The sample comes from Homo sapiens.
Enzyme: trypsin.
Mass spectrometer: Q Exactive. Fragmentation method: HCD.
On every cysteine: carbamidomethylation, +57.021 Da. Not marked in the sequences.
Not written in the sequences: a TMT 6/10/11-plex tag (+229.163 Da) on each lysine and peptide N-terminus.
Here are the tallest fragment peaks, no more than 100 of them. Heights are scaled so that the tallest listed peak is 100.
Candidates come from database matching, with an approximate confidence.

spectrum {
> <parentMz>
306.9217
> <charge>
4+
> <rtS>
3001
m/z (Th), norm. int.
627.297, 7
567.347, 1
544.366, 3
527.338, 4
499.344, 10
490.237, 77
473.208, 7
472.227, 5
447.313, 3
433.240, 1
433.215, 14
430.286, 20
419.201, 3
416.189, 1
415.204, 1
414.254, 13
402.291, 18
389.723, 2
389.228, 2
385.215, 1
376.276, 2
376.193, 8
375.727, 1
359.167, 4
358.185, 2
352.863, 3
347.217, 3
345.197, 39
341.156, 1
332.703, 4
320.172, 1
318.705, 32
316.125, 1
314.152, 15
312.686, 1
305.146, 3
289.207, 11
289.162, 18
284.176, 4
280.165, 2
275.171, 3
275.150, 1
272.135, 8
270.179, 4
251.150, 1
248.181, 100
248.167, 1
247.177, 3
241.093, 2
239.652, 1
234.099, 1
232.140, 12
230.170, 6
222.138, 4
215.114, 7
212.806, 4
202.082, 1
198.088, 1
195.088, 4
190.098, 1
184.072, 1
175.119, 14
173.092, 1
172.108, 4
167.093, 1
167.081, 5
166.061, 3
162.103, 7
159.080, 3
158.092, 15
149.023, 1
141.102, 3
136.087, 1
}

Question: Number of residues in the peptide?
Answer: Peptide length = 11 residues.

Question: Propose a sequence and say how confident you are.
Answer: APSIHGGSGGR [very strong, 99%]

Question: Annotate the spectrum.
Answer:
mz,ion
175.119,y1+
232.140,y2+
289.162,y3+
376.193,y4+
433.215,y5+
490.237,y6+
627.297,y7+
314.152,y7++
158.092,y1-NH3+
215.114,y2-NH3+
272.135,y3-NH3+
358.185,y4-H2O+
359.167,y4-NH3+
415.204,y5-H2O+
416.189,y5-NH3+
472.227,y6-H2O+
473.208,y6-NH3+
305.146,y7-H2O++
184.072,int(GGS-H2O)
202.082,int(GGS)
230.170,tag ion

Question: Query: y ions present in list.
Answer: y1, y2, y3, y4, y5, y6 and y7.

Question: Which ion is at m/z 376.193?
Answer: Peak m/z 376.193 -> y4+: the last 4 residues (SGGR), charge 1+.

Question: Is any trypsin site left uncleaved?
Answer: No missed cleavages.

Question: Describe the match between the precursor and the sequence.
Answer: The calculated m/z equals 306.9216; accordingly, the error equals +0.3 ppm.